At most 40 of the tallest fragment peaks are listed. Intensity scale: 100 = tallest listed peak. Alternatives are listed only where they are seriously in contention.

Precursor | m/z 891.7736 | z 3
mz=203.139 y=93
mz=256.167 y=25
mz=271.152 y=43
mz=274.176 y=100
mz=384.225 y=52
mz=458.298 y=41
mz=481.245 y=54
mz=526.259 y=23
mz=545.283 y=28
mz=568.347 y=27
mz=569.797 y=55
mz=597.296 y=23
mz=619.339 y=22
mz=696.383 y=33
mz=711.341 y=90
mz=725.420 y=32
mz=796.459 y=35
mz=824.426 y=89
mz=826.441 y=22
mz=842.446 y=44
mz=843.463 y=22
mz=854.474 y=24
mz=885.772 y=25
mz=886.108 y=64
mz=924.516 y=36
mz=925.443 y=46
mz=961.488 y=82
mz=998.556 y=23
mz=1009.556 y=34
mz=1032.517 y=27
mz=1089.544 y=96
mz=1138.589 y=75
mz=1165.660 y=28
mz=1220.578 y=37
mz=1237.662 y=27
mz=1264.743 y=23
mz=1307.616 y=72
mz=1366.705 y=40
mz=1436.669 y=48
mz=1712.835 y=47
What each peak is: 526.259 y4 | 597.296 y5 +A | 711.341 y6 +N | 824.426 y7 +L | 961.488 y8 +H | 481.245 y8++ | 1032.517 y9 +A | 1089.544 y10 +G | 545.283 y10++ | 1220.578 y11 +M | 1307.616 y12 +S | 1436.669 y13 +E | 271.152 b2 +NR | 696.383 b7 | 1009.556 b9 +EK(+56.03) | 1138.589 b10 +E | 569.797 b10++ | 1237.662 b11 +V | 619.339 b11++ | 1366.705 b12 +E | 1712.835 b16 | 925.443 b17++ +H | 885.772 precursor-H2O+++ | 886.108 precursor-NH3+++
Matches:
  NRPGSALEK(+56.03)EVESMGAHLNAYSTR, probability 0.90
Elemental formula: C112H181N35O39S; Calculated monoisotopic mass: 2672.2977 Da; Mass error: +0.5 ppm; Intensity explained: 65%; Cleavages seen: 14 of 23; Species: Homo sapiens; Neutral mass: 2672.299 Da; Residues whose order the peaks leave open: N1-R2, P3-L7, E8-K9, Y21-R24

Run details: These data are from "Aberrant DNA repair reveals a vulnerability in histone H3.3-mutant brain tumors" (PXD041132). Source species: Homo sapiens. Sample conditions: strain: U2OS; material: cells (histone gel bands from total extract). Enzyme used for proteolysis: trypsin. The measurements used Q Exactive HF as the mass spectrometer and HCD for fragmentation.